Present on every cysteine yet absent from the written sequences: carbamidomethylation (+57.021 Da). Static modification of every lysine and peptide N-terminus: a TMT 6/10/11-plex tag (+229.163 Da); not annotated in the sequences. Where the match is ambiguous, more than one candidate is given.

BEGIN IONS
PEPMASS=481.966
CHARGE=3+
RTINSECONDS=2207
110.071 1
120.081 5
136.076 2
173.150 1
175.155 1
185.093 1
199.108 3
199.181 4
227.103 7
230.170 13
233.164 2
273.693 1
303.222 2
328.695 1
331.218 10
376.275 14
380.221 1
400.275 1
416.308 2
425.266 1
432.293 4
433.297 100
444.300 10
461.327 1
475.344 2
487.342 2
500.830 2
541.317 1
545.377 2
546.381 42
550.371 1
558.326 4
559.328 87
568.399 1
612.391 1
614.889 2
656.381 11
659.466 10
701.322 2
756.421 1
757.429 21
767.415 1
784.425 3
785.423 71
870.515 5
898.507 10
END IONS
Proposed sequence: TIDPELLGK (confidence 99%)
Calculated monoisotopic mass: 1442.8750 Da | Protein's organism: Homo sapiens | Observed mass: 1442.876 Da | Order taken from the database: none
Assigned peaks: y1 (376.28), y2 (433.30), y3 (546.38), y3^2 (273.69), y4 (659.47), b1 (331.22), b2 (444.30), b3 (559.33), b4 (656.38), b5 (785.42), b6 (898.51), b3-18 (541.32), b5-18 (767.42), a1 (303.22), a2 (416.31), a5 (757.43), a6 (870.52), int. PE-28 (199.11), int. PE (227.10), whole tag (230.17)

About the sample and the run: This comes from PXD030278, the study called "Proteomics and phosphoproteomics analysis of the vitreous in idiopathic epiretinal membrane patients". Taxonomy: Homo sapiens. Experimental condition: material: vitreous humor. The protease here was trypsin. Instrument: Orbitrap Exploris 480, HCD.